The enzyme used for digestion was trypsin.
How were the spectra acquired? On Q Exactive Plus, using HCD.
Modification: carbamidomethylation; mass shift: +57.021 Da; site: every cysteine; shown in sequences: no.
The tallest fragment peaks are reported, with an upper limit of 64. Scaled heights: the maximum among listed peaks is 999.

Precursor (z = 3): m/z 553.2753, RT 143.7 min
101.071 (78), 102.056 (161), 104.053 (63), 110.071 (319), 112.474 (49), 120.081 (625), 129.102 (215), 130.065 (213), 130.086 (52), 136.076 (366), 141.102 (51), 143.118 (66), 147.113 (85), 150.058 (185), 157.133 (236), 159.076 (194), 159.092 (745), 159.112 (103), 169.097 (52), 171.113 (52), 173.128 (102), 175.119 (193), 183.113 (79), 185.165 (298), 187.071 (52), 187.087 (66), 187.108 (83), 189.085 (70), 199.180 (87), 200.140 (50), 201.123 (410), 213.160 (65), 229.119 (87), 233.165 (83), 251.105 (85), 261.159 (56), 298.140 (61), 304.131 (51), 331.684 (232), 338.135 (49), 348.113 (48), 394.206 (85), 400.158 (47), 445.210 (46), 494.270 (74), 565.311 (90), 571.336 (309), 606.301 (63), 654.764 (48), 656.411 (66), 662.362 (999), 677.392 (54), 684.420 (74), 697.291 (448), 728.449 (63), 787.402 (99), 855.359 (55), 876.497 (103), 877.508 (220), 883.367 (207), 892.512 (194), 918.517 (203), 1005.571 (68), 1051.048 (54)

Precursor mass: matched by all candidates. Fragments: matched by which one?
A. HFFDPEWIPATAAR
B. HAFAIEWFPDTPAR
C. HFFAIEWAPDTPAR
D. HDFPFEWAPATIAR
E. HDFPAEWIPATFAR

Chosen: E (HDFPAEWIPATFAR). Matches (b and y ions) = 1 for A, 1 for B, 1 for C, 2 for D and 8 for E.

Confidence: almost certain
Annotated peaks:
102.056 imm(E)
110.071 imm(H)
120.081 imm(F)
141.102 int(PA-CO)
159.092 imm(W)
169.097 int(PA)
175.119 y1
298.140 int(PAE)
331.684 y6²⁺
400.158 b3
445.210 int(FPAE)
494.270 y4
565.311 y5
662.362 y6
697.291 b6
883.367 b7